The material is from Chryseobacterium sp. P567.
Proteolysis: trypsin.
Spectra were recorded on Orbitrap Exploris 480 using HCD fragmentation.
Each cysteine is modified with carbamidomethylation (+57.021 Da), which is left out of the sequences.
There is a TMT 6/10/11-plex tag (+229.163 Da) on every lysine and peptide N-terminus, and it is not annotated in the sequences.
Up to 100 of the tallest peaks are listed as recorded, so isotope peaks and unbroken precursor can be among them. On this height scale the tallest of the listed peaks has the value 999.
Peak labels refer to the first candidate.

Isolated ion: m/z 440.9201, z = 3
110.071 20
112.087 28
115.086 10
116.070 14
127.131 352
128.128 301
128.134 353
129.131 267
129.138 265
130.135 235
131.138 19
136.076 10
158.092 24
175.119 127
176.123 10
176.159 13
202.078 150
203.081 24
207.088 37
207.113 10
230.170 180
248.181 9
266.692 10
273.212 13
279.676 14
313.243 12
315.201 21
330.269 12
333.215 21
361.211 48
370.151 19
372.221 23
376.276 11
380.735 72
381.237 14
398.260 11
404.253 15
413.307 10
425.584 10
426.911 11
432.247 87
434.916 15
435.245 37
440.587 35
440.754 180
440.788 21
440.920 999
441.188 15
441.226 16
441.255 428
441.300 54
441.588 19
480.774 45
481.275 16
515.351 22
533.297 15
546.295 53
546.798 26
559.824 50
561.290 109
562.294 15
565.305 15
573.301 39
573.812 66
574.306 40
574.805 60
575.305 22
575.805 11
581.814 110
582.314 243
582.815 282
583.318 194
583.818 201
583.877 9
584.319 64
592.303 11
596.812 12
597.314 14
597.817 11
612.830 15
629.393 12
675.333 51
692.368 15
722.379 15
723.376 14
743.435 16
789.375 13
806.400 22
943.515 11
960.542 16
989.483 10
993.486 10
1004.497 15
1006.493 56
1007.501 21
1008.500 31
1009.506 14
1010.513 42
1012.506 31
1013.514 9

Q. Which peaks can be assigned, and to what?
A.
175.119 → y1 +R
266.692 → y2^2 +K
380.735 → y4^2 +NN
960.542 → y6 +AE
480.774 → y6^2
361.211 → b1 +M
432.247 → b2 +A
561.290 → b3 +E
675.333 → b4 +N
789.375 → b5 +N
158.092 → y1-NH3
515.351 → y2-NH3
629.393 → y3-NH3
315.201 → y3-NH3^2
743.435 → y4-NH3
372.221 → y4-NH3^2
943.515 → y6-NH3
565.305 → b6-NH3^2
333.215 → a1
404.253 → a2
533.297 → a3
434.916 → precursor-H2O^3
435.245 → precursor-NH3^3
440.920 → precursor^3
112.087 → immonium R-NH3
230.170 → intact tag
127.131 → reporter ion
128.128 → reporter ion
128.134 → reporter ion
129.131 → reporter ion
129.138 → reporter ion
130.135 → reporter ion
131.138 → reporter ion
176.123 → y1+i
381.237 → y4^2+i
441.255 → precursor^3+i
441.588 → precursor^3+2i
481.275 → y6^2+i
562.294 → b3+i

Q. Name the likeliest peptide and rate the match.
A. MAENNKR, 0.98

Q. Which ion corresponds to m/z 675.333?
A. The ion b4 gives the peak at m/z 675.333; it corresponds to the first 4 residues (MAEN), charge 1+.

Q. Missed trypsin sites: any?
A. 1, after K6.

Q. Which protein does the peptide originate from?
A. VWA domain-containing protein (EU348_11680, A0A411DND8, Chryseobacterium indologenes), residues 192 to 198.